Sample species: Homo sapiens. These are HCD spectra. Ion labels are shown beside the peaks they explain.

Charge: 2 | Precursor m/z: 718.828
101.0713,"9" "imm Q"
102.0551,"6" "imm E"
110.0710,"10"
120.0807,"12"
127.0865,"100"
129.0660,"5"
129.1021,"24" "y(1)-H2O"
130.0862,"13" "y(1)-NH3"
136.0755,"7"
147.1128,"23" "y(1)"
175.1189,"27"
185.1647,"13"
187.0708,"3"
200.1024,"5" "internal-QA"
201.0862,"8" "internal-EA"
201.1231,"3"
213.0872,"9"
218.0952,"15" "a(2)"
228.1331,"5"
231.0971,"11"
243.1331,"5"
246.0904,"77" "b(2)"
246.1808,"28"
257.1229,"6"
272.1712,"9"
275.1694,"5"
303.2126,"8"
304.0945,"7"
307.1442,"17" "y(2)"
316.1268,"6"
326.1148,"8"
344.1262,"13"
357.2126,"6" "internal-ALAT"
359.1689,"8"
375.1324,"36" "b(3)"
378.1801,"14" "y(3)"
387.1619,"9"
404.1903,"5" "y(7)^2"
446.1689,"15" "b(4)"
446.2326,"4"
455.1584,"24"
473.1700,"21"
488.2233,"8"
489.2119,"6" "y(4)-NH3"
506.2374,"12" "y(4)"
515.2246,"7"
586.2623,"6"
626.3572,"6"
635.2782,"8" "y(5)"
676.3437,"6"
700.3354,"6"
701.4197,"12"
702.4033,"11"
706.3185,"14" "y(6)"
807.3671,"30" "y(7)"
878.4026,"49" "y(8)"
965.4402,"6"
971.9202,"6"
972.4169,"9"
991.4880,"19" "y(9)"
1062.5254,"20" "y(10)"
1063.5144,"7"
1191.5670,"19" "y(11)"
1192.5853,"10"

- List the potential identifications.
  (carb)-AMEALATAEQAC(cam)K
Estimated confidence: confident, 99%

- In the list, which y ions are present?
  y1, y2, y3, y4, y5, y6, y7, y8, y9, y10 and y11.

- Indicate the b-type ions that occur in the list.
  b2, b3 and b4.

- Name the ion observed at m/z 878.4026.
  The signal at m/z 878.4026 corresponds to y(8), namely the last 8 residues (ATAEQACK), charge 1+.

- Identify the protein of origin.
  Ribosome-binding protein 1 (RRBP1, Q9P2E9), residues 1027 to 1039.